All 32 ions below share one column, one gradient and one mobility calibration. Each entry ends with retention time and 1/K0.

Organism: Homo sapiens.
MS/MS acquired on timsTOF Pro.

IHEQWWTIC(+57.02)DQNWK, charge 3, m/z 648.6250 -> 1/K0 0.842, RT 64.7 min
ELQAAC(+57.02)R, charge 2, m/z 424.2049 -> 1/K0 0.764, RT 10.8 min
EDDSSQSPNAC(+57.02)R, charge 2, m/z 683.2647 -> 1/K0 0.941, RT 11.2 min
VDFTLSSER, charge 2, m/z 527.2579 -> 1/K0 0.869, RT 44.2 min
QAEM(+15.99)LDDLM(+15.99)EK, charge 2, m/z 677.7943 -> 1/K0 0.964, RT 34.8 min
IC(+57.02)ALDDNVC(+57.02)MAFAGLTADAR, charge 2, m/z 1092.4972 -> 1/K0 1.219, RT 86.5 min
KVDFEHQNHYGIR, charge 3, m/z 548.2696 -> 1/K0 0.851, RT 27.0 min
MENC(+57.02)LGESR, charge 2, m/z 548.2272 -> 1/K0 0.881, RT 21.6 min
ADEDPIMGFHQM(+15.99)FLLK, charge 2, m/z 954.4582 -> 1/K0 1.159, RT 73.8 min
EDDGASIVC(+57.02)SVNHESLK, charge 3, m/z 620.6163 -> 1/K0 0.899, RT 45.8 min
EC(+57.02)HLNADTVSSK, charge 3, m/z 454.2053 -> 1/K0 0.787, RT 20.6 min
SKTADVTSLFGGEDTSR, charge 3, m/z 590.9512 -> 1/K0 0.877, RT 76.0 min
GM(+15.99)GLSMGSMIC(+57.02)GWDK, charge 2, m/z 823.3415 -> 1/K0 1.045, RT 71.6 min
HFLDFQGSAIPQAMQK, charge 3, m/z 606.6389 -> 1/K0 0.950, RT 64.0 min
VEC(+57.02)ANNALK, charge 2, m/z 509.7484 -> 1/K0 0.842, RT 18.2 min
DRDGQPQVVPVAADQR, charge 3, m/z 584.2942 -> 1/K0 0.793, RT 35.6 min
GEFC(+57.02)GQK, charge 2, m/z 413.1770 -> 1/K0 0.757, RT 3.7 min
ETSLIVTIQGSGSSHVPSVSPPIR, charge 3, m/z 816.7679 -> 1/K0 0.960, RT 69.0 min
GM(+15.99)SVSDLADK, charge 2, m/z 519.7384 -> 1/K0 0.830, RT 26.8 min
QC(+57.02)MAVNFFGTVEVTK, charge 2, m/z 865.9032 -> 1/K0 1.086, RT 75.6 min
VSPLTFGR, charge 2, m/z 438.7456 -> 1/K0 0.785, RT 44.7 min
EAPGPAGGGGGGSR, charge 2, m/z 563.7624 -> 1/K0 0.836, RT 8.0 min
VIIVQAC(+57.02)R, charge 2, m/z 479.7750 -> 1/K0 0.841, RT 33.2 min
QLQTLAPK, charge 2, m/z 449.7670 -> 1/K0 0.813, RT 27.7 min
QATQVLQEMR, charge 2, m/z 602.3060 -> 1/K0 0.903, RT 38.7 min
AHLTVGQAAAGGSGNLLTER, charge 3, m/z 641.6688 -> 1/K0 0.863, RT 45.6 min
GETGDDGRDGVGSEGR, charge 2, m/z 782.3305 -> 1/K0 0.986, RT 15.0 min
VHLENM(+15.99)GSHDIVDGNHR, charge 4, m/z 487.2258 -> 1/K0 0.785, RT 23.2 min
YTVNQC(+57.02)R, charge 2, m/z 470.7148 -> 1/K0 0.812, RT 15.1 min
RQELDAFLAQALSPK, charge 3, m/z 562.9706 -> 1/K0 0.862, RT 74.3 min
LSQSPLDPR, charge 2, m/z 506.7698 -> 1/K0 0.862, RT 37.8 min
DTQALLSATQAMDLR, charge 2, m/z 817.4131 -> 1/K0 1.097, RT 73.2 min